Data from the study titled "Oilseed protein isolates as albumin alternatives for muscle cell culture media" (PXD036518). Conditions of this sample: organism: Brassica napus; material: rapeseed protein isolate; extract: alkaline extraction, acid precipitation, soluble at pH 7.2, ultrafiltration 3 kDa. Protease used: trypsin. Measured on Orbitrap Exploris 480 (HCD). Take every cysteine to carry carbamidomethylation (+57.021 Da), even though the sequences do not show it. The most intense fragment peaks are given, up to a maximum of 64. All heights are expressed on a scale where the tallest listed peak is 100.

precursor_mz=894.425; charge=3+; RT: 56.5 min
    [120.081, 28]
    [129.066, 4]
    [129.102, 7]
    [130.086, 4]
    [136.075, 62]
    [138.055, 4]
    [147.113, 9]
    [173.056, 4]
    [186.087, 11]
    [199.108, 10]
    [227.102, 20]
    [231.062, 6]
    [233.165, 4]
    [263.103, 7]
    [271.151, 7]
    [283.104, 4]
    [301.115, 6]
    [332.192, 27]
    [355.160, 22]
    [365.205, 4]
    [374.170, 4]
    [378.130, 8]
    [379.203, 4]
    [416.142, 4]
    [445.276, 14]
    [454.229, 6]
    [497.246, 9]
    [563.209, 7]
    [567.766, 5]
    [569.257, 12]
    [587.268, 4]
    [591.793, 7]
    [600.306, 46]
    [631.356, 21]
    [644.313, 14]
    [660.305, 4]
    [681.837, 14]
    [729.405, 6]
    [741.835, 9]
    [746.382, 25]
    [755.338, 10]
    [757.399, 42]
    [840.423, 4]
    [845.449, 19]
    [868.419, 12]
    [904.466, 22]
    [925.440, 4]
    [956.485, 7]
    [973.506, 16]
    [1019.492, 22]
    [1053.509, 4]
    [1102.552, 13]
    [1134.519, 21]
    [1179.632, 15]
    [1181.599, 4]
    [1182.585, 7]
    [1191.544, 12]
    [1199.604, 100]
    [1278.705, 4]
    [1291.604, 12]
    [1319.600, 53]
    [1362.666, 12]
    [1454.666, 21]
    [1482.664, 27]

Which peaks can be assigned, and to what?
120.08 (immonium F) | 129.10 (y1-18) | 130.09 (y1-17) | 136.08 (immonium Y) | 147.11 (y1) | 173.06 (internal-DG) | 186.09 (internal-GQ) | 199.11 (internal-PE-28) | 227.10 (internal-PE) | 231.06 (internal-DD) | 263.10 (internal-FD) | 271.15 (b3) | 301.12 (internal-DGQ) | 332.19 (y3) | 355.16 (internal-PEQ) | 374.17 (internal-PEF) | 378.13 (internal-FDD) | 379.20 (b7^2) | 416.14 (internal-DDGQ) | 445.28 (y4) | 454.23 (internal-PEQV) | 497.25 (b5) | 567.77 (b10^2) | 569.26 (internal-PEQVD) | 587.27 (b11-18^2) | 591.79 (y10-17^2) | 600.31 (y10^2) | 631.36 (y5) | 644.31 (b6) | 660.31 (b12^2) | 681.84 (y11^2) | 729.41 (a7) | 741.84 (b13^2) | 746.38 (y6) | 755.34 (internal-PEQVDW) | 757.40 (b7) | 845.45 (y7) | 904.47 (b8) | 956.49 (y8-17) | 973.51 (y8) | 1019.49 (b9) | 1102.55 (y9) | 1134.52 (b10) | 1181.60 (y10-18) | 1182.59 (y10-17) | 1191.54 (b11) | 1199.60 (y10) | 1291.60 (a12) | 1319.60 (b12) | 1362.67 (y11) | 1454.67 (a13) | 1482.66 (b13)

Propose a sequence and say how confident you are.
GGRPEFIFDDGQYPEQVDWIGQK
Chance of being right: 99%

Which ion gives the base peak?
The peak at m/z 1199.604 is y10: the last 10 residues (PEQVDWIGQK), charge 1+.

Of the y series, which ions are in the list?
y1, y3, y4, y5, y6, y7, y8, y9, y10 and y11.

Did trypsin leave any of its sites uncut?
No.